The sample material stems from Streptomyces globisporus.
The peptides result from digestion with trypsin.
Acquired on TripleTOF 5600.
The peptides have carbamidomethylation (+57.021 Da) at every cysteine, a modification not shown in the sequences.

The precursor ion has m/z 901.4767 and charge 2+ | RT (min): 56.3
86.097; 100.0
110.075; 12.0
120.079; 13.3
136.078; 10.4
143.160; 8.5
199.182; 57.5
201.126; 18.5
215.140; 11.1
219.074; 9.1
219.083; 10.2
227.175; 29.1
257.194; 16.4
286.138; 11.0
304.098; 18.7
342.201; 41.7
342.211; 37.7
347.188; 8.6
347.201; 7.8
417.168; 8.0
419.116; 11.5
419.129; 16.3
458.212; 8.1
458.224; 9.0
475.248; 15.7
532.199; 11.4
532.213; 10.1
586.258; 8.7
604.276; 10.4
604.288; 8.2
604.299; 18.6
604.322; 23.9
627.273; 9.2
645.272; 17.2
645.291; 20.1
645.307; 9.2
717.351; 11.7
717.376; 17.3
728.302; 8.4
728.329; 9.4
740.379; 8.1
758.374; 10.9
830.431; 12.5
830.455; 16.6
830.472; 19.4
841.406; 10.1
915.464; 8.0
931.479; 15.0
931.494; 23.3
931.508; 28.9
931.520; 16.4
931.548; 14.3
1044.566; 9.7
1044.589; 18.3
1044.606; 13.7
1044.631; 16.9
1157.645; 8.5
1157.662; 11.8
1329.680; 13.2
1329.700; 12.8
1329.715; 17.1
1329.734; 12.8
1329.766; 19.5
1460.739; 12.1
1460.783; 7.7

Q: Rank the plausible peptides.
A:
1) ILDMGDLLTLIEQAEK [99%]

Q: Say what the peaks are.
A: 347.188 = y3+, 475.248 = y4+, 604.299 = y5+, 717.376 = y6+, 830.455 = y7+, 931.508 = y8+, 1044.589 = y9+, 1157.662 = y10+, 1329.734 = y12+, 1460.783 = y13+, 227.175 = b2+, 342.201 = b3+, 645.291 = b6+, 758.374 = b7+, 458.224 = y4-NH3+, 627.273 = b6-H2O+, 740.379 = b7-H2O+, 199.182 = a2+, 215.140 = int(LT), 286.138 = int(GDL), 304.098 = int(DMG), 86.097 = imm. L/I

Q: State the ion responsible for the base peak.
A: The ion observed at m/z 86.097 is imm. L/I. It represents the immonium ion of leucine or isoleucine.

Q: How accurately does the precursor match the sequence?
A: Using the theoretical m/z of 901.4844, one obtains an error of -8.6 ppm.

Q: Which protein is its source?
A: Signal recognition particle protein (ffh, A0ABN8USF5), residues 296 to 311.